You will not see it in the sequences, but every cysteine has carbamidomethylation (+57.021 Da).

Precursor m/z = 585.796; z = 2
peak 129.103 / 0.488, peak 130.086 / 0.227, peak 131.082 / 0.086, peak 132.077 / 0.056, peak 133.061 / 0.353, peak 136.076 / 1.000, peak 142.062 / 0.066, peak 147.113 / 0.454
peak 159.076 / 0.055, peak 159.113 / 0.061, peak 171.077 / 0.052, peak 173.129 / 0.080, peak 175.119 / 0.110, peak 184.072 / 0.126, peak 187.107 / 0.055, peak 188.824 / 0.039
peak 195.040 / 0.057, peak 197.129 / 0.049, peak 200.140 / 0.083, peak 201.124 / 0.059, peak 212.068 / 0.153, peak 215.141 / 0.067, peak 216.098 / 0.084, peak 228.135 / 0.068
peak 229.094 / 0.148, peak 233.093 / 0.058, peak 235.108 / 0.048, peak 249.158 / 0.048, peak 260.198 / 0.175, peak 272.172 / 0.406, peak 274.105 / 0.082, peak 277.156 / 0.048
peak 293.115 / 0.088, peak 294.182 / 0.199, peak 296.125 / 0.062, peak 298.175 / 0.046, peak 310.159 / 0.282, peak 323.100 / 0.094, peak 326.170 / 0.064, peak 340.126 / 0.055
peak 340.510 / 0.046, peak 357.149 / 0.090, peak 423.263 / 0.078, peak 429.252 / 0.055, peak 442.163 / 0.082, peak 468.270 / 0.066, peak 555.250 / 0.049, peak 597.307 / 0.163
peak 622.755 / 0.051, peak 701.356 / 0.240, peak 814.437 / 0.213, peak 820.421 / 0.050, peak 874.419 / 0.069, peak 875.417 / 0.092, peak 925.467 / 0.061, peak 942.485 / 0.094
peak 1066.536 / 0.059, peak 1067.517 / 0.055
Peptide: NNQIDYYLK, 0.99
Mods: none
Molecular formula: C53H79N13O17
Calculated monoisotopic mass: 1169.5717 Da
Share of listed intensity explained: 50%
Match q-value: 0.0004
Residues the ladder does not order: D5-Y6
Assigned peaks: 147.113 y1; 260.198 y2; 423.263 y3; 701.356 y5; 814.437 y6; 942.485 y7; 229.094 b2; 357.149 b3; 129.103 y1-18; 130.086 y1-17; 925.467 y7-17; 212.068 b2-17; 340.126 b3-17; 249.158 internal YL-28; 277.156 internal YL; 442.163 internal DYY; 555.250 internal IDYY; 136.076 imm(Y)

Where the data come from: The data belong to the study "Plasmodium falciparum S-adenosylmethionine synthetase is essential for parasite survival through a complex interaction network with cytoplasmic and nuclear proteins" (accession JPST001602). Experimental condition: organism: Plasmodium falciparum; strain: NF54; extract: streptavidin pull-down of biotinylated proteins; method: nanoLC-MS/MS Orbitrap Exploris 480 DDA positive mode. Digestion was done with trypsin. Fragmentation = HCD.